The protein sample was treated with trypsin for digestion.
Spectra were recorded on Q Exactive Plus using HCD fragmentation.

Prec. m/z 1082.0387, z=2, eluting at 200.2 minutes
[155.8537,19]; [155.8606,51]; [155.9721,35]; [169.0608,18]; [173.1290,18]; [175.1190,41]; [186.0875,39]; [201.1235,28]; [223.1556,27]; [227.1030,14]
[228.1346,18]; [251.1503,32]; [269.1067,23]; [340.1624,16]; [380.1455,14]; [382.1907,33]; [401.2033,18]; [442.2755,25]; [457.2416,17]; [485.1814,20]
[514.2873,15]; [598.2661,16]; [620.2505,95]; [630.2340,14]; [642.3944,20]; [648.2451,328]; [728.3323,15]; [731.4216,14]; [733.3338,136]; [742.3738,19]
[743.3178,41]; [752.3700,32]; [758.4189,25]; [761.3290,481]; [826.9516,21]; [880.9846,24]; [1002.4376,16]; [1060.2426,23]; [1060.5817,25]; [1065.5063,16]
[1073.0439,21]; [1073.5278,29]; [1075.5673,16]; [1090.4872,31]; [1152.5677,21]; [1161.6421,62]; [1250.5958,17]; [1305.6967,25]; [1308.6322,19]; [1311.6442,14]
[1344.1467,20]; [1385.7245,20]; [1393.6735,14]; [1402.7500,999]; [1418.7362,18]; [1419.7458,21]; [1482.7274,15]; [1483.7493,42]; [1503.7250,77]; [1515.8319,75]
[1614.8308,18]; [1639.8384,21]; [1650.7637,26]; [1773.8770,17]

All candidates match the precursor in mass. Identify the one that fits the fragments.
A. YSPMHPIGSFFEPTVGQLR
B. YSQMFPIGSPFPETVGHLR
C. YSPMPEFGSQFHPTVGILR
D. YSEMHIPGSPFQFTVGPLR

YSEMHIPGSPFQFTVGPLR, listed as D.

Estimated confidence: very strong, 99%
Labelled peaks: 175.1190 [y(1)]; 442.2755 [y(4)]; 642.3944 [y(6)]; 1161.6421 [y(10)]; 1305.6967 [y(12)]; 1402.7500 [y(13)]; 1515.8319 [y(14)]; 758.4189 [y(14)^2]; 826.9516 [y(15)^2]; 380.1455 [b(3)]; 648.2451 [b(5)]; 761.3290 [b(6)]; 1002.4376 [b(9)]; 1385.7245 [y(13)-NH3]; 630.2340 [b(5)-H2O]; 743.3178 [b(6)-H2O]; 620.2505 [a(5)]; 733.3338 [a(6)]; 1073.5278 [precursor-NH3^2]; 173.1290 [int TV-CO]; 201.1235 [int TV]; 223.1556 [int HI-CO]; 251.1503 [int HI]; 269.1067 [int MH]; 382.1907 [int MHI]; 485.1814 [int SEMH]